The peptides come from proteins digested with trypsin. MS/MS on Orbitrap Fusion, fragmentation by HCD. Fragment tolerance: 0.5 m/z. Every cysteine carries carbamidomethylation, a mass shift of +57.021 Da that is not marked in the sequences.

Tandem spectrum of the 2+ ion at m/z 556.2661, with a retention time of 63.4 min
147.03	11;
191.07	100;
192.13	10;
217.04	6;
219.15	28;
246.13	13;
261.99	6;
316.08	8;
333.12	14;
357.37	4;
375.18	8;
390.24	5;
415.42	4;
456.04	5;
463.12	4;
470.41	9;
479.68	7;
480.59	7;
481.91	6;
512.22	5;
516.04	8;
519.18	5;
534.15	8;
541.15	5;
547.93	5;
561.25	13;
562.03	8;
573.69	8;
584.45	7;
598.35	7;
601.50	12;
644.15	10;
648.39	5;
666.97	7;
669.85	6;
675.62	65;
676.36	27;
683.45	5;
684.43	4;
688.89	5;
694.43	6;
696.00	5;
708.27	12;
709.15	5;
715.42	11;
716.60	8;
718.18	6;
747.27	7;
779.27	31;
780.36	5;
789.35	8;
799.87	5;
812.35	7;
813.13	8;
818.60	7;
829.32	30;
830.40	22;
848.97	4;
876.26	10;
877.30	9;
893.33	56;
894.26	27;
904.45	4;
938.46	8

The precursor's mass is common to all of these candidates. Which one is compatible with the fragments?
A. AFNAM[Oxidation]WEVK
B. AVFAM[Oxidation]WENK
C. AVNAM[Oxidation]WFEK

A; AFNAM[Oxidation]WEVK. Matched b and y ions per candidate: 10 for A, 2 for B and 2 for C.

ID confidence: 99%
What each peak is: y1 at 147.03; y2 at 246.13; y3 at 375.18; y4 at 561.25; y5 at 708.27; y6 at 779.27; y6(2+) at 390.24; y7 at 893.33; b2 at 219.15; b3 at 333.12; y7-17 at 876.26; b3-17 at 316.08; b5-17 at 534.15; a2 at 191.07; y5+i at 709.15; y6+i at 780.36; y7+i at 894.26